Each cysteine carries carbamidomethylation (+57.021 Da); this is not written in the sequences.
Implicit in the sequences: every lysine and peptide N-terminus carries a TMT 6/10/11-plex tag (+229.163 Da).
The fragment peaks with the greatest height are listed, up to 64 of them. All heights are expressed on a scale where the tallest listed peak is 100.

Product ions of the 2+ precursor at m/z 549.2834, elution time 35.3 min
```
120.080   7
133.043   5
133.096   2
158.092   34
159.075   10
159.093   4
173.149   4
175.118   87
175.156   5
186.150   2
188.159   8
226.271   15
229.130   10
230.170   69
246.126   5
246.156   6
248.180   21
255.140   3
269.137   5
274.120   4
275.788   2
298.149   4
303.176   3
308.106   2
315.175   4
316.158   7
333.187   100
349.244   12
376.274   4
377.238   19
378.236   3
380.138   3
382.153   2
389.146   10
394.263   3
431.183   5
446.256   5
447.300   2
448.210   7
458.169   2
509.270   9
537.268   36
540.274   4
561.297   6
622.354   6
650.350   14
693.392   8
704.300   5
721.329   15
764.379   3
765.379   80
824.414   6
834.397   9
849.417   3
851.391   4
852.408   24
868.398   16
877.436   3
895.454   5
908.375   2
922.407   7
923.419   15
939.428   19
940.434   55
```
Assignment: FCLDSAR
Probability: 99%
Could also be: nothing close
Modified residues: only the fixed ones
Precursor mass error: -1.4 ppm
Intensity explained: 72%
Protein's organism: Homo sapiens
Stretches of unproven order: none
Peak assignments: 120.080 immonium F | 133.043 immonium C(cam) | 158.092 y(1)-NH3 | 159.075 int SA | 159.093 y(1)-NH3 13C | 175.118 y(1) | 229.130 y(2)-NH3 | 230.170 tag ion | 246.126 int CL-CO | 246.156 y(2) | 274.120 int CL | 315.175 y(3)-H2O | 316.158 y(3)-NH3 | 333.187 y(3) | 349.244 a(1) | 377.238 b(1) | 389.146 int CLD | 431.183 y(4)-NH3 | 448.210 y(4) | 509.270 a(2) | 537.268 b(2) | 540.274 prec-H2O(2+) | 561.297 y(5) | 622.354 a(3) | 650.350 b(3) | 704.300 y(6)-NH3 | 721.329 y(6) | 765.379 b(4) | 824.414 a(5) | 834.397 b(5)-H2O | 852.408 b(5)

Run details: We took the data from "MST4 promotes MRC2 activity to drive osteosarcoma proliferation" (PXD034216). Biological source: Homo sapiens. Recorded for this sample: strain: SaOS-2; material: osteosarcoma cells; tmt mix: MST4 overexpression and empty vector control, three replicates each. The protease here was trypsin. Spectra were acquired by HCD fragmentation; the instrument was Orbitrap Fusion.